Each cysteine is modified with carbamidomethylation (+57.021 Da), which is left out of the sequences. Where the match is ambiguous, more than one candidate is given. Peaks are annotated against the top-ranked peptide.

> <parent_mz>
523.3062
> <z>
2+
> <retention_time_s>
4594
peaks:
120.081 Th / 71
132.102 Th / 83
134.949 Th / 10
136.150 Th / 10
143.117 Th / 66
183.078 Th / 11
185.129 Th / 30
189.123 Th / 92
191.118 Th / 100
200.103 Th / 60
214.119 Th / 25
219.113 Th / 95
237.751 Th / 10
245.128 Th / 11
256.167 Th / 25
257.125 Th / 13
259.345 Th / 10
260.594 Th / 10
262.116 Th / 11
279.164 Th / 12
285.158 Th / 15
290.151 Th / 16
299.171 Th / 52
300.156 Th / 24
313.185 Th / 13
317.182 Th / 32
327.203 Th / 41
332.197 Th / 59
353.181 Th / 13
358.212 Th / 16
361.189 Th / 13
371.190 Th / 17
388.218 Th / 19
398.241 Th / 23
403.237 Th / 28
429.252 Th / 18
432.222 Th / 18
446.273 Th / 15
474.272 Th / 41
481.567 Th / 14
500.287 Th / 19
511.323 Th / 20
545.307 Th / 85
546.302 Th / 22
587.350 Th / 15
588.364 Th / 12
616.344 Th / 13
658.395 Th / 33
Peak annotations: 132.102 y1+ | 189.123 y2+ | 317.182 y3+ | 388.218 y4+ | 219.113 b2+ | 332.197 b3+ | 403.237 b4+ | 474.272 b5+ | 545.307 b6+ | 658.395 b7+ | 299.171 y3-H2O+ | 300.156 y3-NH3+ | 371.190 y4-NH3+ | 191.118 a2+ | 446.273 a5+ | 185.129 internal LA | 200.103 internal AQ | 214.119 internal AAA | 256.167 internal LAA | 257.125 internal AQG | 313.185 internal LAQ | 327.203 internal LAAA | 120.081 F immonium
Top candidate: AFLAAALAQGL (prob. 99%)
Molecular formula: C49H80N12O13; Calculated mass: 1044.5968 Da; Precursor error: +1.0 ppm; Explained intensity: 72%; Cleavages seen: 9 of 10; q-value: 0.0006; Organism: Homo sapiens; Measured neutral mass: 1044.598 Da; Termini: one end was not made by the enzyme; Order not shown by the fragments: A1-F2

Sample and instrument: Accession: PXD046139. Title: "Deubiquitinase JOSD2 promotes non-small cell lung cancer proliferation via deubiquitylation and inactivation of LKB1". The sample derives from Homo sapiens. Sample conditions: material: cell lysate affinity pull-down. Proteins were digested with trypsin. Mass spectrometer Q Exactive Plus, fragmentation HCD.